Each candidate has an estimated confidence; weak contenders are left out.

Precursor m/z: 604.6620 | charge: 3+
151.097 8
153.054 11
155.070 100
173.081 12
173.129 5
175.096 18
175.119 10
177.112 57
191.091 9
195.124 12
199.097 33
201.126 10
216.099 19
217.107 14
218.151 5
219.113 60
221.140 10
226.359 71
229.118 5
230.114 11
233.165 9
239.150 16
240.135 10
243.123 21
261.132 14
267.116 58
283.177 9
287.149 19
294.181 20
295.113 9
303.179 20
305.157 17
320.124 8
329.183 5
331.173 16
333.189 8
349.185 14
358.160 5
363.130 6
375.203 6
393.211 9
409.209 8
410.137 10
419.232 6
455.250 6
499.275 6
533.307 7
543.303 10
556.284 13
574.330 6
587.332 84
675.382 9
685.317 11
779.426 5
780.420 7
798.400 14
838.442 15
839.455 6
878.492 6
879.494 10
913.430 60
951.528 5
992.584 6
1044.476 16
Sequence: ASVLFNTGALYTQIGTR - 0.90
Modified residues: none
Chemical formula: C81H130N22O25
Explained intensity: 6%
Assignments: y_1 (175.119); b_3-H2O (240.135); y_3 (333.189); y_5 (574.330); y_6 (675.382); y_7 (838.442); y_8 (951.528)
Another precursor seems to contribute: YMDIEFDFK/2 at m/z 604.27, with y_2 (294.181); b_2 (295.113); y_3 (409.209); b_3 (410.137); y_5 (685.317); y_6 (798.400); y_7 (913.430); y_8 (1044.476)

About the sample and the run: The specimen is from Homo sapiens. The study tests whether a molecular glue-based PROTAC (CV2a), linking a 14-3-3/ERα stabilizer to a VHL ligand, stabilizes the 14-3-3/ERα complex in cells. MCF7 cells were treated with vehicle (DMSO) or 10 µM CV2a for 6 or 24 h, and endogenous 14-3-3 was immunoprecipitated and its interactors were profiled by label-free LC-MS/MS. Conditions of this sample: strain: MCF7; material: cells; extract: pan-14-3-3 immunoprecipitation. Proteins were subjected to digestion with trypsin. Acquisition: HCD on Orbitrap Exploris 480.